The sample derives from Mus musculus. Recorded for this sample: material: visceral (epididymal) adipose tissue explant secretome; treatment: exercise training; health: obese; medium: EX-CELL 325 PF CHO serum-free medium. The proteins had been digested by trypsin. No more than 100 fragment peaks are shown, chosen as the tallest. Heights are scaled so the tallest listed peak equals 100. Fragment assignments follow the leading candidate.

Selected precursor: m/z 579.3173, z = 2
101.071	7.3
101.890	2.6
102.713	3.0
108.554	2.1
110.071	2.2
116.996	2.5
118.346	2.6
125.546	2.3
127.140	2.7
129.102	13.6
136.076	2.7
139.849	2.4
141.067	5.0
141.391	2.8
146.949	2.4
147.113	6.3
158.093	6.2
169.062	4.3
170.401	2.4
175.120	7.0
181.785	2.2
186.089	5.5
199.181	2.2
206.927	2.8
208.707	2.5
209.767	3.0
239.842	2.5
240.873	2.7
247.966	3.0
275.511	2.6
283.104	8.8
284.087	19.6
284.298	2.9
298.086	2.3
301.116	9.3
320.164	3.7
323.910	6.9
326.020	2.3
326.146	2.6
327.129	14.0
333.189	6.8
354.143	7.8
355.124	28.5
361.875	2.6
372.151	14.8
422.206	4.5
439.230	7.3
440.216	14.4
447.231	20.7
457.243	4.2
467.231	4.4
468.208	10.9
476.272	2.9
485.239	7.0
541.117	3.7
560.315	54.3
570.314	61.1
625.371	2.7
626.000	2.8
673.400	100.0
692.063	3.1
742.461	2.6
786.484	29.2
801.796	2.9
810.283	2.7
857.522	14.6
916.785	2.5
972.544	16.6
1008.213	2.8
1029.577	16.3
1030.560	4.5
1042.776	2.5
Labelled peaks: 175.120 -> y1, 333.189 -> y3, 447.231 -> y4, 560.315 -> y5, 673.400 -> y6, 786.484 -> y7, 857.522 -> y8, 972.544 -> y9, 1029.577 -> y10, 186.089 -> b2, 301.116 -> b3, 372.151 -> b4, 485.239 -> b5, 169.062 -> b2-NH3, 283.104 -> b3-H2O, 284.087 -> b3-NH3, 354.143 -> b4-H2O, 355.124 -> b4-NH3, 467.231 -> b5-H2O, 468.208 -> b5-NH3, 101.071 -> a1, 158.093 -> a2, 457.243 -> a5, 570.314 -> precursor-H2O++
Possible sequences:
1. QGDAIIINASR 0.99
Modified residues: none | Molecular formula: C48H84N16O17 | Monoisotopic mass: 1156.6200 Da | Mass error: +0.0 ppm | Cleavages seen: 9 of 10 | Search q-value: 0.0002 | From protein: Probable imidazolonepropionase (Amdhd1, Q9DBA8) | Location: 388-398 | Observed mass: 1156.620 Da | Order taken from the database: A9-S10